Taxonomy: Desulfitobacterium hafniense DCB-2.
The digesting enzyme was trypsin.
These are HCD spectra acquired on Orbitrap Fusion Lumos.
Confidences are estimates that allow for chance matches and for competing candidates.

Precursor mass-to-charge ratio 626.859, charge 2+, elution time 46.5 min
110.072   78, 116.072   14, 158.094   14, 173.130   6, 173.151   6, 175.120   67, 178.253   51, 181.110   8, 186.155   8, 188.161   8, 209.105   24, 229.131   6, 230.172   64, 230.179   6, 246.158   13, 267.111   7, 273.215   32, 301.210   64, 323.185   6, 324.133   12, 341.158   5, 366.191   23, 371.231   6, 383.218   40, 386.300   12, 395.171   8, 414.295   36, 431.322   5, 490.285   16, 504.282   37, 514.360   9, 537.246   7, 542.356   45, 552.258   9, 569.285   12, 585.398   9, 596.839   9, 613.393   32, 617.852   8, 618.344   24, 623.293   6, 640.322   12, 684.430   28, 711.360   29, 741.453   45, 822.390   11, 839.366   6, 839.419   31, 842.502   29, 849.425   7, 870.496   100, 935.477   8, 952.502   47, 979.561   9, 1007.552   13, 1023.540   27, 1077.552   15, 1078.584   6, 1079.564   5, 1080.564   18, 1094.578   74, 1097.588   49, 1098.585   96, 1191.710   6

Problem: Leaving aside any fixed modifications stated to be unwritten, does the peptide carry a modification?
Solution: Yes, list a TMT 6/10/11-plex tag on the N-terminus.

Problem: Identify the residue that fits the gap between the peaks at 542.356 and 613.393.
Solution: The step is 71.037; alanine (A) has residue mass 71.037 and matches it.

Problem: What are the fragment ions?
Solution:
* 175.12 = y1 +R
* 246.16 = y2 +A
* 383.22 = y3 +H
* 569.29 = y5 +GE
* 640.32 = y6 +A
* 711.36 = y7 +A
* 839.42 = y8 +Q
* 952.50 = y9 +L
* 301.21 = b1 +(tmt)-A
* 414.30 = b2 +L
* 542.36 = b3 +Q
* 613.39 = b4 +A
* 684.43 = b5 +A
* 741.45 = b6 +G
* 870.50 = b7 +E
* 1007.55 = b8 +H
* 504.28 = b8^2
* 1078.58 = b9 +A
* 158.09 = y1-NH3
* 229.13 = y2-NH3
* 366.19 = y3-NH3
* 552.26 = y5-NH3
* 623.29 = y6-NH3
* 822.39 = y8-NH3
* 935.48 = y9-NH3
* 273.22 = a1
* 386.30 = a2
* 514.36 = a3
* 585.40 = a4
* 842.50 = a7
* 979.56 = a8
* 617.85 = p-H2O^2
* 618.34 = p-NH3^2
* 181.11 = internal HA-CO
* 209.11 = internal HA
* 267.11 = internal EH
* 324.13 = internal GEH
* 395.17 = internal AGEH
* 110.07 = imm. H
* 230.17 = tag ion

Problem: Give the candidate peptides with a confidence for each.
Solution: (tmt)-ALQAAGEHAR
Reliability: 99%

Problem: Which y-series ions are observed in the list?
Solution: y1, y2, y3, y5, y6, y7, y8 and y9.

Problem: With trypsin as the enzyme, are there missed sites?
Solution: None were missed.